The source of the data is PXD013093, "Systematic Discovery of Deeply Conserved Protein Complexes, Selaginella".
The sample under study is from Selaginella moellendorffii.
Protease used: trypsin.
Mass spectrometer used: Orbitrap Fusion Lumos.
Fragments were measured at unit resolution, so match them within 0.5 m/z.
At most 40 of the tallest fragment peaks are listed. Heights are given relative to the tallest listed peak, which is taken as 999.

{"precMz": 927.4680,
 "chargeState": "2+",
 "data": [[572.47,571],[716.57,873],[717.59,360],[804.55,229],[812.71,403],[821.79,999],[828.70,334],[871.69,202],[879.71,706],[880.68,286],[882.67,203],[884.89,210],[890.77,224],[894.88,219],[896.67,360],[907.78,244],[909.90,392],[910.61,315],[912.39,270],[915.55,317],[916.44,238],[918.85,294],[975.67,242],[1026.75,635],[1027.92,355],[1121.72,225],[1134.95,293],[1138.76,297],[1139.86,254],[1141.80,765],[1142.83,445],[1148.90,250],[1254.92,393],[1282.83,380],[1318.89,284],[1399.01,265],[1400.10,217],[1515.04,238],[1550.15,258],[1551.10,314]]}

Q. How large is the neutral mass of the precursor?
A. 1852.921 Da; that is (m/z − 1.00728) times 2.

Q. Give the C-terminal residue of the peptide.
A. Lysine, symbol K.

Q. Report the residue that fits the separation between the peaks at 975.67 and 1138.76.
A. They sit 163.09 apart, and that matches tyrosine (Y) (residue mass 163.06).

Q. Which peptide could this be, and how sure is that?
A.
* LVQDGSLDFYGSPAVASK	very high

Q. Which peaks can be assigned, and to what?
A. y6 at 572.47, y8 at 716.57, y8 13C at 717.59, y16^2 at 821.79, b8 at 828.70, y9 at 879.71, y9 13C at 880.68, precursor-18^2 at 918.85, b9 at 975.67, y10 at 1026.75, y10 13C at 1027.92, b10-17 at 1121.72, b10 at 1138.76, b10 13C at 1139.86, y11 at 1141.80, y11 13C at 1142.83, y12 at 1254.92, b12 at 1282.83, y14 at 1399.01, y14 13C at 1400.10

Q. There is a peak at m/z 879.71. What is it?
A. The ion at m/z 879.71 is y9, corresponding to the last 9 residues (YGSPAVASK), charge 1+.

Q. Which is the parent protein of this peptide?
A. Major facilitator superfamily (MFS) profile domain-containing protein (SELMODRAFT_92333, D8RF65), residues 27 to 44 (shared; other genes: 2).